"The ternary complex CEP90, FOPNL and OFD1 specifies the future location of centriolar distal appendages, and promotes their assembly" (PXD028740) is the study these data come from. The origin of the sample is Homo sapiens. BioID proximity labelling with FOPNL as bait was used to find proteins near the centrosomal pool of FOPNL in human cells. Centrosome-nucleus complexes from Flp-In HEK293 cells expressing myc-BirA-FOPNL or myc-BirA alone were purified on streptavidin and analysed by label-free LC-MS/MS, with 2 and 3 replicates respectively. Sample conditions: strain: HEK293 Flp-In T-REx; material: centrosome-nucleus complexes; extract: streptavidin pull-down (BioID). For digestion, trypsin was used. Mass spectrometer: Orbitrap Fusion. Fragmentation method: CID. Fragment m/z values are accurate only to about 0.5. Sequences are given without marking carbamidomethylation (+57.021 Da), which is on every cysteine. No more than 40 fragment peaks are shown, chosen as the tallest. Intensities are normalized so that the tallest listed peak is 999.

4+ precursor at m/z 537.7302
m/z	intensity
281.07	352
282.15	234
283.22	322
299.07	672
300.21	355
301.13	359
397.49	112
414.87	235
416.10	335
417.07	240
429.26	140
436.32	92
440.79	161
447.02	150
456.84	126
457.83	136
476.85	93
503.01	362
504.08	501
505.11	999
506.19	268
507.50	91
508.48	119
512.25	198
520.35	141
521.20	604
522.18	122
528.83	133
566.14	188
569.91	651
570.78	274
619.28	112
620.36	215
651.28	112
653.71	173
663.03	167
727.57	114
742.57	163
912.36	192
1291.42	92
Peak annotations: 566.14 (y4), 301.13 (b2 +YH), 912.36 (b7), 456.84 (b7^2), 505.11 (b8^2 +P), 569.91 (b9^2 +E), 663.03 (b11^2 +VS), 727.57 (b12^2 +E), 651.28 (b5-18), 653.71 (b11-18^2), 429.26 (a3)
Assignment: YHRPDQDPEVSEEM[+15.9949]DER
How sure: 99%
Theoretical neutral mass: 2146.8862 Da | Mass error: +2.6 ppm | Cleavages seen: 7 of 16 | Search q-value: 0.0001 | Protein: Centrosome and spindle pole-associated protein 1 (CSPP1, Q1MSJ5) | Location: 317-333 | Taxon: Homo sapiens